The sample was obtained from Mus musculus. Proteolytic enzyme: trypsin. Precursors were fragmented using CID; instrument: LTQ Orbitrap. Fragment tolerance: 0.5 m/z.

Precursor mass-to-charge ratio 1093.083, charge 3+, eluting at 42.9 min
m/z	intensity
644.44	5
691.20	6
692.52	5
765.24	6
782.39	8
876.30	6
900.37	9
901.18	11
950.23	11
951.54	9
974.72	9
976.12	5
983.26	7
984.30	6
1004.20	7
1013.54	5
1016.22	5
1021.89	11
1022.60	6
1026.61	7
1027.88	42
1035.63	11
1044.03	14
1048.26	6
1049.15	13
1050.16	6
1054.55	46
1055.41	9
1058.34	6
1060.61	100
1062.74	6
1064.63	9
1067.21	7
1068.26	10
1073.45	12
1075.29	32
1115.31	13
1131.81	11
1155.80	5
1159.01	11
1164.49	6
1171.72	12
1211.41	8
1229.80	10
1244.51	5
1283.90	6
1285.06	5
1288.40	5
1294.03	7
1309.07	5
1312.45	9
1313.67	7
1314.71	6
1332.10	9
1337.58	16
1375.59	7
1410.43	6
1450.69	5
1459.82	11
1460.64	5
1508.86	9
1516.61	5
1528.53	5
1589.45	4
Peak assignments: 900.37: y17^2 or b9-H2O | 901.18: b9-NH3 | 950.23: y10 | 974.72: b17-NH3^2 or b17-H2O^2 | 983.26: b17^2 | 1013.54: y19^2 | 1058.34: b19-H3PO4^2 | 1060.61: parent-H3PO4^3 | 1067.21: b10-H2O | 1068.26: b10-NH3 | 1115.31: b20-H3PO4^2 | 1159.01: b21-H3PO4^2 | 1164.49: b20^2 | 1211.41: y12 | 1229.80: y22^2 | 1312.45: y13 | 1332.10: y25-H3PO4^2 | 1337.58: y24^2 or b24^2 | 1459.82: b28-H3PO4^2 | 1508.86: b28^2 | 1528.53: y15
Proposed peptides:
1) AGWSDSSQVS(ph)S(ph)PERDSETFNSGDSGLGDSR (confidence 0.60)
2) AGWSDSS(ph)QVSS(ph)PERDSETFNSGDSGLGDSR (confidence 0.10)
3) something unlisted (confidence 0.30)
Too few site-determining ions to place the modification firmly.